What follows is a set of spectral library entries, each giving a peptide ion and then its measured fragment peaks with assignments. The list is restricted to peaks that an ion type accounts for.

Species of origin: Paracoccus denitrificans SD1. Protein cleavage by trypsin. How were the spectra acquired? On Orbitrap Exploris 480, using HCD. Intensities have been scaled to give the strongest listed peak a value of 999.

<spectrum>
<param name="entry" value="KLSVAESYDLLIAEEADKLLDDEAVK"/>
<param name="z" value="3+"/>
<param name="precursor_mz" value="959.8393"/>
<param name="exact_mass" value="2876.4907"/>
<mass_to_charge>201.1230 242.1859 246.1805 317.2168 446.2603 515.7905 561.2905 676.3136 773.3821 789.3997 902.4797 993.4942 1000.5281 1030.5623 1106.5770 1125.5520 1145.6003 1190.0995 1216.6422 1217.1152 1219.6625 1225.6162 1318.6753 1332.7372 1345.6943 1375.1989 1474.7233 1545.7589 1658.8358</mass_to_charge>
<I>236 285 303 255 307 244 480 333 345 593 612 479 243 349 632 535 299 550 639 231 999 681 804 508 304 309 416 822 422</I>
<annotation>"LS internal" "b2" "y2" "y3" "y4" "y9^2" "y5" "y6" "y14^2" "y7" "y8" "b9" "y18^2" "y9" "b10" "y20^2" "y10" "y21^2" "y11" "y22-NH3^2" "b11" "y22^2" "y24^2" "b12" "y12" "y25^2" "y13" "y14" "y15"</annotation>
</spectrum>
Probability: 99%